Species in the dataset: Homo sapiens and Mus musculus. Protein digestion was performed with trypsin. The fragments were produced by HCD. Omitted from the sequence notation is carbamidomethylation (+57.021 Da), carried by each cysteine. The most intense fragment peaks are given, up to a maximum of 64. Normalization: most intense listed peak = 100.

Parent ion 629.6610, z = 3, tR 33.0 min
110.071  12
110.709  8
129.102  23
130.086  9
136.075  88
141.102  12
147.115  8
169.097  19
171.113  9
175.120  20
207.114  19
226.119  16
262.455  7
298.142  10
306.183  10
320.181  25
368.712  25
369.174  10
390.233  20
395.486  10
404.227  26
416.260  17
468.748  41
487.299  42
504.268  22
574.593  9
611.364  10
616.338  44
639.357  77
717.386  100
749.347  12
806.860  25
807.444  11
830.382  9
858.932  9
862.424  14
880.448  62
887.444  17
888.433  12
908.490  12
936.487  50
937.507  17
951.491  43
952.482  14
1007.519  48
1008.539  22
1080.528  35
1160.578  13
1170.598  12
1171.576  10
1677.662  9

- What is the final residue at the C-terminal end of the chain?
  R = arginine.

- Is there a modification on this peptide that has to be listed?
  Modifications to report: none.

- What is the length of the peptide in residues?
  Peptide length = 17 residues.

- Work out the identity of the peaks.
  175.120: y1; 416.260: y3; 487.299: y4; 616.338: y5; 717.386: y6; 880.448: y7; 951.491: y8; 1080.528: y9; 858.932: y15²⁺; 887.444: y16²⁺; 171.113: b2; 639.357: b6; 320.181: b6²⁺; 368.712: b7²⁺; 807.444: b8; 404.227: b8²⁺; 936.487: b9; 468.748: b9²⁺; 1007.519: b10; 504.268: b10²⁺; 1170.598: b11; 611.364: a6; 908.490: a9; 141.102: internal PA-CO; 169.097: internal PA; 226.119: internal PQ; 369.174: internal PAEA; 136.075: imm Y

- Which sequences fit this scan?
  * LGSRPQPAEAYTEAIQR, probability 99%